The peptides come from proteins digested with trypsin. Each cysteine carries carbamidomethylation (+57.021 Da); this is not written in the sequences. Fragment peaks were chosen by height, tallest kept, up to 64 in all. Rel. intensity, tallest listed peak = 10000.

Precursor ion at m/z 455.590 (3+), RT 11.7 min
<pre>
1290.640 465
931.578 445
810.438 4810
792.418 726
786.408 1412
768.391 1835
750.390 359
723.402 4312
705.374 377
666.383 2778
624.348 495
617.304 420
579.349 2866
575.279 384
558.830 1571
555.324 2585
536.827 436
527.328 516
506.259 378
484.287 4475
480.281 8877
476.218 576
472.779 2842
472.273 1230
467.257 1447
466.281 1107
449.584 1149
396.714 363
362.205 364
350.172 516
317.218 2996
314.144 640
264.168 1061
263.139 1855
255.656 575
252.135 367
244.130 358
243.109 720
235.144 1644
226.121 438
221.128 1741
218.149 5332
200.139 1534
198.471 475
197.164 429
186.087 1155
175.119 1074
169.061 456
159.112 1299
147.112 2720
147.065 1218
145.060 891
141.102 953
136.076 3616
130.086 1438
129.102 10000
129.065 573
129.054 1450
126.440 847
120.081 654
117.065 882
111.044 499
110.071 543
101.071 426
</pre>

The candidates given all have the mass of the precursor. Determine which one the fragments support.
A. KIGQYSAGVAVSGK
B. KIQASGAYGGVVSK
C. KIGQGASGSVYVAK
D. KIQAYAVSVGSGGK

C, i.e. KIGQGASGSVYVAK.

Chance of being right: 0.99
Annotated peaks: 147.112 (y1), 218.149 (y2), 317.218 (y3), 159.112 (y3++), 480.281 (y4), 579.349 (y5), 666.383 (y6), 723.402 (y7), 362.205 (y7++), 810.438 (y8), 484.287 (b5), 555.324 (b6), 786.408 (b9), 129.102 (y1-H2O), 130.086 (y1-NH3), 200.139 (y2-H2O), 792.418 (y8-H2O), 396.714 (y8-H2O++), 141.102 (b3-H2O++), 466.281 (b5-H2O), 467.257 (b5-NH3), 624.348 (b7-H2O), 527.328 (a6), 449.584 (precursor-H2O+++), 117.065 (internal SG-CO), 129.065 (internal GA), 145.060 (internal SG), 186.087 (internal GQ), 235.144 (internal VY-CO), 243.109 (internal GQG), 244.130 (internal GSV), 263.139 (internal VY), 314.144 (internal GQGA), 350.172 (internal SVY), 101.071 (imm Q), 136.076 (imm Y)